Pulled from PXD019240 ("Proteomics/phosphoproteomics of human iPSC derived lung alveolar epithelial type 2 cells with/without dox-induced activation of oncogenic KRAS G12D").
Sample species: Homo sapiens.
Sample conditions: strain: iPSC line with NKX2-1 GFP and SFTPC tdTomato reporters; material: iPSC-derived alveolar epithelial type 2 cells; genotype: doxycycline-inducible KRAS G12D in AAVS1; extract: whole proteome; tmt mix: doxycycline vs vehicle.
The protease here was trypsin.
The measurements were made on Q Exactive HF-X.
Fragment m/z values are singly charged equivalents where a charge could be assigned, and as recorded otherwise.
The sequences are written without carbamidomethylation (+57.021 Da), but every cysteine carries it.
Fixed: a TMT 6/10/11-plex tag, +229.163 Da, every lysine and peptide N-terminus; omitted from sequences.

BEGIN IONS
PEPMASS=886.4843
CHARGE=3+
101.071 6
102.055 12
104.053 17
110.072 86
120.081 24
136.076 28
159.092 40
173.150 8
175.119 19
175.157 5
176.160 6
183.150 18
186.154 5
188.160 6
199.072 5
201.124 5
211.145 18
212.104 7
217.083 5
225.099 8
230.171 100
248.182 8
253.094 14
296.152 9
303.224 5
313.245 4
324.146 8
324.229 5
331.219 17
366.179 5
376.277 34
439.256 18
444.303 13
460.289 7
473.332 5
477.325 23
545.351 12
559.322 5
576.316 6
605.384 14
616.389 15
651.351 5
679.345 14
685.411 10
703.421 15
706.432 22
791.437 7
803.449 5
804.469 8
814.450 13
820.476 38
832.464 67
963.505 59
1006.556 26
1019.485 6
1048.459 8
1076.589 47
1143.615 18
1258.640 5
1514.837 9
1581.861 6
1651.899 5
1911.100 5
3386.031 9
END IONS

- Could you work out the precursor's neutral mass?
  The value is 2656.431 Da, the product of (m/z − 1.00728) and 3.

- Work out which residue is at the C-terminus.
  Lysine [K].

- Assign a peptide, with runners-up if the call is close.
    TLTASEMLPLLDHWNTQTK, probability 0.99

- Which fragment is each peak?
  Imm-Q: 101.071
Imm-E: 102.055
Imm-M: 104.053
Imm-H: 110.072
Imm-W: 159.092
LP-28 internal: 183.150
SE-18 internal: 199.072
LP internal: 211.145
SE internal: 217.083
DH-28 internal: 225.099
whole tag: 230.171
DH internal: 253.094
HW-28 internal: 296.152
a1: 303.224
HW internal: 324.146
LPL internal: 324.229
b1: 331.219
LDH internal: 366.179
y1: 376.277
PLLD internal: 439.256
b2: 444.303
y2: 477.325
b3: 545.351
PLLDH internal: 576.316
y3: 605.384
b4: 616.389
b5-18: 685.411
b5: 703.421
y4: 706.432
y11^2: 791.437
y5-17: 803.449
a6: 804.469
b6-18: 814.450
y5: 820.476
b6: 832.464
b7: 963.505
y6: 1006.556
b8: 1076.589
y7: 1143.615
y8: 1258.640
b12: 1514.837
y11: 1581.861
b13: 1651.899